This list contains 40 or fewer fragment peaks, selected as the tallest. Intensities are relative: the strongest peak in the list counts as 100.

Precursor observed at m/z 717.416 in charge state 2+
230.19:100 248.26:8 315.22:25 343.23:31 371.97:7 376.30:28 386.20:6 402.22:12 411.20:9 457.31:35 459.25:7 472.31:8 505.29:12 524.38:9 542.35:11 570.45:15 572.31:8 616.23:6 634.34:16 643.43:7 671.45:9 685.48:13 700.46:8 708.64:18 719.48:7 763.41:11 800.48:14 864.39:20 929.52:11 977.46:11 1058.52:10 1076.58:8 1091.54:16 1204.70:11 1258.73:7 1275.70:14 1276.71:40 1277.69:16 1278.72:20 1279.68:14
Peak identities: 376.30: y1 | 505.29: y2 | 634.34: y3 | 763.41: y4 | 864.39: y5 | 977.46: y6 | 1091.54: y7 | 343.23: b1 | 457.31: b2 | 570.45: b3 | 671.45: b4 | 800.48: b5 | 929.52: b6 | 1058.52: b7 | 616.23: y3-H2O | 315.22: a1 | 542.35: a3 | 643.43: a4 | 708.64: prec-H2O++
Sequence: (tmt)-LNLTEEEK(tmt) [very high, 99%]
Modified residues: a TMT 6/10/11-plex tag on the N-terminus and a TMT 6/10/11-plex tag on K8 | Elemental formula: C57[13C]8H110N12[15N]2O21 | Calculated monoisotopic mass: 1432.8179 Da | Cleavages seen: 7 of 7 | Source protein: Carboxylic ester hydrolase (Ces2g, E9PV38) | Protein positions: 475-482 | Protein's organism: Mus musculus | Neutral mass: 1432.817 Da | Stretches of unproven order: none

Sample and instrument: In terms of species, the sample is from Mus musculus. Digestion: trypsin. Mass spectrometer used: Orbitrap Eclipse. Expect fragment mass errors of up to 0.5 m/z.